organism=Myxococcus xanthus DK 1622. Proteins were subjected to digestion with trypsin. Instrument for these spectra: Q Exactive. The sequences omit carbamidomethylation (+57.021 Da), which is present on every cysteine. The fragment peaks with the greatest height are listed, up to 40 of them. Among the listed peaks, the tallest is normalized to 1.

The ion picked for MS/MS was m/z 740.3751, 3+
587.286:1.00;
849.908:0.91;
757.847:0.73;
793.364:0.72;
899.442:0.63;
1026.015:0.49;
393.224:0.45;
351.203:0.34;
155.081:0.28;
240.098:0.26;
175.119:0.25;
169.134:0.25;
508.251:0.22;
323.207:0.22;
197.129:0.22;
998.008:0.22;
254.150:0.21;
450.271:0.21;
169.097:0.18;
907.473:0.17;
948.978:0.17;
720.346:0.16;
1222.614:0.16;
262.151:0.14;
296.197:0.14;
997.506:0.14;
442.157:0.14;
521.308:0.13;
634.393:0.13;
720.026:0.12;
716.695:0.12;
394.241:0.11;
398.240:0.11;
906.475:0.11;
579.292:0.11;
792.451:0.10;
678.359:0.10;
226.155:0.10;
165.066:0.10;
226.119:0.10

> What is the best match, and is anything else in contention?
{"APGPVVLAPEDAPERPDDFAR": "secure, 99%"}

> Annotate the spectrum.
175.119: y(1), 393.224: y(3), 508.251: y(4), 587.286: y(10)++, 757.847: y(13)++, 793.364: y(14)++, 849.908: y(15)++, 899.442: y(16)++, 948.978: y(17)++, 997.506: y(18)++, 1026.015: y(19)++, 716.695: y(20)+++, 169.097: b(2), 226.119: b(3), 521.308: b(6), 634.393: b(7), 155.081: PG internal, 169.134: PV-CO internal, 197.129: PV internal, 254.150: GPV internal, 296.197: PVV internal, 351.203: PGPV internal, 450.271: PGPVV internal, 998.008: y(18)++ 13C